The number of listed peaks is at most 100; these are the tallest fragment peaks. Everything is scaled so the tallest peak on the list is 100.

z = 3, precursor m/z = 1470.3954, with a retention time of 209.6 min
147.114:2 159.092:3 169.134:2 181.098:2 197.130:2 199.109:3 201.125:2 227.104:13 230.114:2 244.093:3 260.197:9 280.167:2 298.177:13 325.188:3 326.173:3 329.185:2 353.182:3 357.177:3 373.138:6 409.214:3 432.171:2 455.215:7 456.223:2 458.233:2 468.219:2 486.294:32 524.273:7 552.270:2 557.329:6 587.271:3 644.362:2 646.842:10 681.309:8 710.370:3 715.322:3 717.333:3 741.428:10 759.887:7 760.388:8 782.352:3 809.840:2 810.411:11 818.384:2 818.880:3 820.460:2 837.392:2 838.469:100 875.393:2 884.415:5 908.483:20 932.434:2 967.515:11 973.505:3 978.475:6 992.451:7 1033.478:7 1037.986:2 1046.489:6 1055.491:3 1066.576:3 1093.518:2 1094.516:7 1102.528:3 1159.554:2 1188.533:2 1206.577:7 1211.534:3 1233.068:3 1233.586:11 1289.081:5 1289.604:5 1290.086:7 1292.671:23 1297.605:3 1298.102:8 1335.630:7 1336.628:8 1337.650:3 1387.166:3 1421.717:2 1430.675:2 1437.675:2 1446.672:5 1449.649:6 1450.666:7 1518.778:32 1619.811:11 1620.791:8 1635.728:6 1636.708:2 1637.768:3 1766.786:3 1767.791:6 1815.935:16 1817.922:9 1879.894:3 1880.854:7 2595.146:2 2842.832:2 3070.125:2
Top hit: YQGPRDFQTLENWMLQTLNEEPVTPEPEVEPPSAPELK (99%)
PTMs: none | Theoretical neutral mass: 4408.1209 Da | Matched intensity: 79% | Bonds covered: 25 of 37 | From protein: Thioredoxin domain-containing protein 5 (TXNDC5, Q8NBS9) | Location: 151-188 | Protein's organism: Homo sapiens | Measured neutral mass: 4408.164 Da | Residues the ladder does not order: Y1-D6, F7-Q8, Q16-L18, N19-E20, P22-V23, P27-E28, P35-E36
Labelled peaks: y1 at 147.11 | y2 at 260.20 | y4 at 486.29 | y5 at 557.33 | y6 at 644.36 | y7 at 741.43 | y8 at 838.47 | y9 at 967.52 | y10 at 1066.58 | y12 at 1292.67 | y12++ at 646.84 | y13 at 1421.72 | y14 at 1518.78 | y14++ at 759.89 | y15 at 1619.81 | y15++ at 810.41 | y17 at 1815.94 | y17++ at 908.48 | y20++ at 1094.52 | b6 at 717.33 | b8 at 992.45 | b9 at 1093.52 | b10 at 1206.58 | b11 at 1335.63 | b12 at 1449.65 | b13 at 1635.73 | b13++ at 818.38 | b14 at 1766.79 | b15 at 1879.89 | b20++ at 1233.07 | b21++ at 1297.61 | y8-H2O at 820.46 | b14-NH3++ at 875.39 | b17-NH3++ at 1046.49 | b18-H2O++ at 1102.53 | b19-H2O++ at 1159.55 | b21-NH3++ at 1289.08 | b23-NH3++ at 1387.17 | b24-NH3++ at 1437.68 | PV-CO internal at 169.13 | TP-H2O internal at 181.10 | PV internal at 197.13 | TP internal at 199.11 | VT internal at 201.13 | EP internal at 227.10 | QT internal at 230.11 | EN internal at 244.09 | PVT-H2O internal at 280.17 | PVT internal at 298.18 | EPV internal at 326.17 | TLN internal at 329.19 | PPSA internal at 353.18 | LEN internal at 357.18 | NEE internal at 373.14 | NWM internal at 432.17 | EEPV internal at 455.22 | PVTPE internal at 524.27 | PEPEV internal at 552.27 | PEPEVE internal at 681.31 | Imm-W at 159.09 | y14++ isotope at 760.39 | b13++ isotope at 818.88 | b21++ isotope at 1298.10 | b11 isotope at 1336.63 | b14 isotope at 1767.79

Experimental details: This one is from Homo sapiens. The sample: method: Q Exactive, LC-MS/MS. The digest was prepared with trypsin. The experiment used HCD for fragmentation.